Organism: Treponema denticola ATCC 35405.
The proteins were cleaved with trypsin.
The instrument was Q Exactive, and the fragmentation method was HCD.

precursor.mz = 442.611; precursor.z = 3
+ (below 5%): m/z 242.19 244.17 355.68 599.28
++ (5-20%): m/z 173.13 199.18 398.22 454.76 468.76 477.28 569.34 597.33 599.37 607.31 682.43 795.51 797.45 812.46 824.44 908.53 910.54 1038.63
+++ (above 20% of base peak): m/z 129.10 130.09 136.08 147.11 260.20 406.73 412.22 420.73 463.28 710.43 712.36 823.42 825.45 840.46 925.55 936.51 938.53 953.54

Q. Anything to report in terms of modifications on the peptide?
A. Negative.

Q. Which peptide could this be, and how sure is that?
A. KDERPTLIILK
Conf.: 0.99

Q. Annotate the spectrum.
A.
- 147.11: y1
- 260.20: y2
- 599.37: y10^2
- 840.46: b7
- 420.73: b7^2
- 953.54: b8
- 477.28: b8^2
- 129.10: y1-H2O
- 130.09: y1-NH3
- 242.19: y2-H2O
- 355.68: b6-NH3^2
- 412.22: b7-NH3^2
- 936.51: b8-NH3
- 468.76: b8-NH3^2
- 812.46: a7
- 925.55: a8